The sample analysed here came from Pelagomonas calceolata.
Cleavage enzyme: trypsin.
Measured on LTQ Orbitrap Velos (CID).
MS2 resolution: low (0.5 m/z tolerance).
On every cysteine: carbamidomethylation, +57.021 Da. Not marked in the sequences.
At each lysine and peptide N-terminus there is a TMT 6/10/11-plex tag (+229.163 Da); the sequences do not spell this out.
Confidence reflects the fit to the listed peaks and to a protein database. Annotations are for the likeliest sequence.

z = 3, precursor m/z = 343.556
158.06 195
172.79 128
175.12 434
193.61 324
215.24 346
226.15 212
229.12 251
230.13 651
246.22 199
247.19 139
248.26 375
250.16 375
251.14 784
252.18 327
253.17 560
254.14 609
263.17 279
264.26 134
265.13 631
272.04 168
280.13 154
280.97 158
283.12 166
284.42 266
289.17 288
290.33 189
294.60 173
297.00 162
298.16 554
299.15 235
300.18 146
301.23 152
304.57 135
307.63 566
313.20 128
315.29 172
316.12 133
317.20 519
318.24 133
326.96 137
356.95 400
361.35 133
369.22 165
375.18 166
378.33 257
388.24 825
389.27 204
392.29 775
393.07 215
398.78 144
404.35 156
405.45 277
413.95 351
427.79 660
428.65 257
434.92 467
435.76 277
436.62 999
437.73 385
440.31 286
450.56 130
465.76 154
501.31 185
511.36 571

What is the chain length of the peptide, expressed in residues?
It contains 8 residues.

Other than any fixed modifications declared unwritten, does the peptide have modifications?
No, nothing to report.

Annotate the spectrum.
y1: 175.12
y2: 246.22
y3: 317.20
y4: 388.24
y5: 501.31
y5(2+): 251.14
b5(2+): 356.95
b6(2+): 392.29
b7(2+): 427.79
y4 M+1: 389.27

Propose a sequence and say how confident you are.
1. RAALAAAR	90%

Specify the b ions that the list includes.
b5, b6 and b7.